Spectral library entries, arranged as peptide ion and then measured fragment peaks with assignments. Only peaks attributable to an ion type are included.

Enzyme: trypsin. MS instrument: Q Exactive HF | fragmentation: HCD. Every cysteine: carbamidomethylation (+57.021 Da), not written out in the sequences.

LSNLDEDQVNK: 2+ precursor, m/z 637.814
101.0714 300 immonium Q
129.1024 900 y1-H2O
130.0862 397 y1-NH3
147.1125 420 y1
173.1281 913 a2
183.1127 421 b2-H2O
200.1394 569 int. NL-CO
201.1234 935 b2
202.0818 274 int. SN
228.1337 330 int. NL
244.0901 275 int. DQ
244.1294 298 y2-NH3
261.1560 703 y2
297.1556 508 b3-H2O
315.1647 654 b3
360.2275 256 y3
603.3073 272 y5
847.3760 999 y7
960.4538 596 y8
1074.4973 349 y9
1161.5376 447 y10
Posterior probability: 99%

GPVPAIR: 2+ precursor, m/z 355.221
127.0868 553 a2
141.1023 27 int. PA-CO
155.0816 999 b2
158.0922 22 y1-NH3
169.0974 103 int. PA
169.1333 33 int. PV-CO
175.1190 171 y1
185.1283 11 int. AI
197.1291 14 int. PV
226.1550 96 a3
228.6503 113 y4²⁺
254.1497 43 b3
271.1761 45 y2-NH3
282.1815 24 int. PAI
288.2017 20 y2
342.2154 20 y3-NH3
359.2403 60 y3
439.2663 66 y4-NH3
456.2928 876 y4
555.3615 106 y5
Posterior probability: 98%

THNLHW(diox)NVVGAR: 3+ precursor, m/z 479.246
110.0718 999 immonium H
158.0927 144 y1-NH3
175.1193 389 y1
239.1140 572 b2
286.1497 90 y3-NH3
303.1776 586 y3
353.1560 168 b3
365.1928 96 int. HNL
402.2460 757 y4
411.1888 153 b6²⁺
445.5610 142 y11³⁺
466.2391 109 b4
468.2080 224 b7²⁺
468.7102 225 b7²⁺+i
485.7467 171 y8²⁺
501.3156 202 y5
615.3574 289 y6
816.3995 123 y7-NH3
833.4240 240 y7
Posterior probability: 90%

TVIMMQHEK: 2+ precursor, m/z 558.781
101.0714 84 immonium Q
104.0537 26 immonium M
110.0717 64 immonium H
129.1026 86 y1-H2O
130.0865 46 y1-NH3
147.1127 78 y1
173.1286 999 a2
185.1650 30 int. VI-CO
201.1235 411 b2
213.1600 25 int. VI
217.1373 87 int. IM-CO
245.1313 52 int. IM
249.0978 23 int. HE-H2O
258.1451 25 y2-H2O
267.1088 52 int. HE
276.1552 28 y2
314.2073 94 b3
397.1644 31 int. MQH
413.2148 113 y3
458.7225 32 y7²⁺
523.2603 33 y4-H2O
524.2455 23 y4-NH3
541.2750 25 y4
672.3098 151 y5
803.3526 225 y6
916.4370 311 y7
Posterior probability: 99%

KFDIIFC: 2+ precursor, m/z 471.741
120.0810 541 immonium F
133.0431 246 immonium C(cam)
179.0484 999 y1
201.1232 22 int. DI-CO
229.1185 39 int. DI
248.1752 32 a2
263.1023 20 int. FD
276.1700 34 b2
326.1167 228 y2
342.2028 39 int. DII
373.1862 40 b3-H2O
376.1863 21 int. FDI
391.1964 62 b3
476.2838 56 a4
486.2712 25 b4-H2O
504.2810 113 b4
589.3701 80 a5
617.3651 59 b5
Posterior probability: 98%